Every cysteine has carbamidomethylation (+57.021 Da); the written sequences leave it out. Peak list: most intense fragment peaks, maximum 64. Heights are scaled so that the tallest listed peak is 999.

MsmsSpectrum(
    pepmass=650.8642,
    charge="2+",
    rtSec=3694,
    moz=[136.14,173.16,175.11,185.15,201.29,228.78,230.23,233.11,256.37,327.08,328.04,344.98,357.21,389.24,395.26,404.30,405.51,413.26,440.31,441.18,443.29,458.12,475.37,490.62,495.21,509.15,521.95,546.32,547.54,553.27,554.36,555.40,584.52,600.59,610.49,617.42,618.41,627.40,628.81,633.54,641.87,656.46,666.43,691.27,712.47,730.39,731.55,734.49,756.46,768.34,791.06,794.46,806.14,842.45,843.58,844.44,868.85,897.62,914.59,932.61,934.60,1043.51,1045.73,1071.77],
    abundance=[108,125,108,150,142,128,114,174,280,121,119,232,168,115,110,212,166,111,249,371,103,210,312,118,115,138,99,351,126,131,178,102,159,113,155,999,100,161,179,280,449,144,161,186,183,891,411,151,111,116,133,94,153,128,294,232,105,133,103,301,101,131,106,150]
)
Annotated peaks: y1 (175.11), y4 (404.30), y5 (475.37), y6 (546.32), y7 (617.42), y8 (730.39), y9 (843.58), y11 (1071.77), b2 (230.23), b3 (344.98), b4 (458.12), b9 (897.62), y8-H2O (712.47), b3-H2O (327.08), b4-H2O (440.31), b4-NH3 (441.18), b5-H2O (553.27), b5-NH3 (554.36), b6-H2O (666.43), p-H2O^2+ (641.87), y7 13C (618.41), y8 13C (731.55)
Best match: QTDLLLAAAATGR
Match probability: 99%
Modifications: none
Monoisotopic mass: 1299.7147 Da
Mass error: -0.6 ppm
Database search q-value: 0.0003
From protein: 2-dehydro-3-deoxyphosphooctonate aldolase (kdsA, A0A2N9AR32)
Protein's organism: Methylorubrum extorquens
Neutral mass: 1299.714 Da
Residues the ladder does not order: Q1-T2, A10-G12

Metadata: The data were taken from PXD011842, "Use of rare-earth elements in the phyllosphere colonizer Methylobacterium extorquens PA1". Derived from Methylorubrum extorquens PA1. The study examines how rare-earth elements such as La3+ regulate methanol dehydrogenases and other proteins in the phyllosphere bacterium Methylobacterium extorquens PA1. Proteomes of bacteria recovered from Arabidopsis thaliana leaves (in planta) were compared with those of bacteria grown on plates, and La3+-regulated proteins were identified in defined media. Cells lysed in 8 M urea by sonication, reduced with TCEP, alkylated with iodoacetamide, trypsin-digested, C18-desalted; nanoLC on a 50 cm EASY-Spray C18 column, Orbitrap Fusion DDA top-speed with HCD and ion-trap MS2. Recorded for this sample: strain: PA1; material: bacterial cells. Digestion enzyme: trypsin. These are HCD spectra acquired on Orbitrap Fusion. Fragment masses are of low resolution, good to about 0.5 m/z.